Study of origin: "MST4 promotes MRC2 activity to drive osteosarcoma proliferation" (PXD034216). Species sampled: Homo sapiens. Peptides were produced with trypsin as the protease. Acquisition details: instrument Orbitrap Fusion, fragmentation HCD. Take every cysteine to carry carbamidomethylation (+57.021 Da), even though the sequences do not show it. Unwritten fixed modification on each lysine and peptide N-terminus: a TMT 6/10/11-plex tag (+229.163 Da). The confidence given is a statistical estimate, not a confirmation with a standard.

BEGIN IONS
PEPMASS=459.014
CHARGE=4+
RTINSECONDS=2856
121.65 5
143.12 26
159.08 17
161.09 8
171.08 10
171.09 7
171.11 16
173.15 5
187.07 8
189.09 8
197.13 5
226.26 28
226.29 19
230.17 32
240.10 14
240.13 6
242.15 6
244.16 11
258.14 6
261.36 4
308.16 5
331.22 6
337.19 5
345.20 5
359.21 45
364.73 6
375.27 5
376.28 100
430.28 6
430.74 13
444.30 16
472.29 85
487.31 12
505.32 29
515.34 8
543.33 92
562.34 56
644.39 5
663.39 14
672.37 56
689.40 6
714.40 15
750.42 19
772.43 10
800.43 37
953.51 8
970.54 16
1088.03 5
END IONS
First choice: ELAEQLGLSTGEK
Chance of being right: 99%
Modifications: only the fixed ones; Share of listed intensity explained: 81%; Bond coverage: 11 of 12; Protein match: Eukaryotic translation initiation factor 3 subunit G (EIF3G, O75821); Position in protein: 181-193; Observed mass: 1832.027 Da; Residues the ladder does not order: L6-G7
Fragment assignments: 143.12 = int LG-28 | 159.08 = int TG | 161.09 = int ST-28 | 171.08 = int ST-18 | 171.11 = int LG | 187.07 = int GE | 189.09 = int ST | 230.17 = intact tag | 242.15 = int QL | 244.16 = y(2)-18^2 | 258.14 = int GLS | 331.22 = a(1) | 359.21 = b(1) | 376.28 = y(1) | 444.30 = a(2) | 472.29 = b(2) | 487.31 = y(2)-18 | 505.32 = y(2) | 515.34 = a(3) | 543.33 = b(3) | 562.34 = y(3) | 663.39 = y(4) | 672.37 = b(4) | 750.42 = y(5) | 800.43 = b(5) | 953.51 = b(7)-17 | 970.54 = b(7)